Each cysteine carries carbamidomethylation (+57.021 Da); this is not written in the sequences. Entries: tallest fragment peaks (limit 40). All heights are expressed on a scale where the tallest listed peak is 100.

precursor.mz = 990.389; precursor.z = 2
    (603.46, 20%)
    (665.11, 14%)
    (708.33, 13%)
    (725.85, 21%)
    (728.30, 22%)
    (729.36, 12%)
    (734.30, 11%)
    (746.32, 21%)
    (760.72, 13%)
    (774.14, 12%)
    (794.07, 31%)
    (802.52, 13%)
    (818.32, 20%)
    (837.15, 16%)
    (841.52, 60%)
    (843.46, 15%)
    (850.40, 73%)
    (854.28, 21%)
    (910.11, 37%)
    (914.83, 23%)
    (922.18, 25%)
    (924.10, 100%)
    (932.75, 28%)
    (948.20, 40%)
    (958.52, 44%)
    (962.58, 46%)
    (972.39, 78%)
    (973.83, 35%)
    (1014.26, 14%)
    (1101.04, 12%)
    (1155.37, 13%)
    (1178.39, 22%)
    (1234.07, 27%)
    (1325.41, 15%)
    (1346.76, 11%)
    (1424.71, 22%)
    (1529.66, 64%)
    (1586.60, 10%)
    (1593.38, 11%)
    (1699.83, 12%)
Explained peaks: 802.52 y7, 1593.38 y14, 603.46 b5, 746.32 b6, 948.20 b8, 1178.39 b10, 1325.41 b11, 1529.66 b13, 1586.60 b14, 794.07 b14++, 1699.83 b15, 850.40 b15++, 924.10 b16++, 728.30 b6-H2O
Proposed peptide: KEESEE[Methyl]SDDDM[Oxidation]GFGLFD
Chance of being right: 45%
Next best: KEESE[Methyl]ESDDDM[Oxidation]GFGLFD, 20%; KEE[Methyl]SEESDDDM[Oxidation]GFGLFD, 10%; KE[Methyl]ESEESDDDM[Oxidation]GFGLFD, 10%
Positional isomers that this scan does not fully resolve.

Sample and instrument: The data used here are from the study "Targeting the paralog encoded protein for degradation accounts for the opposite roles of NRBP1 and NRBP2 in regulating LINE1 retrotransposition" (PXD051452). Source organism: Homo sapiens. The sample: strain: MCF-7; material: cells; extract: immunoprecipitate, in-gel trypsin digest. Protein cleavage by trypsin. Fragment m/z values are accurate only to about 0.5.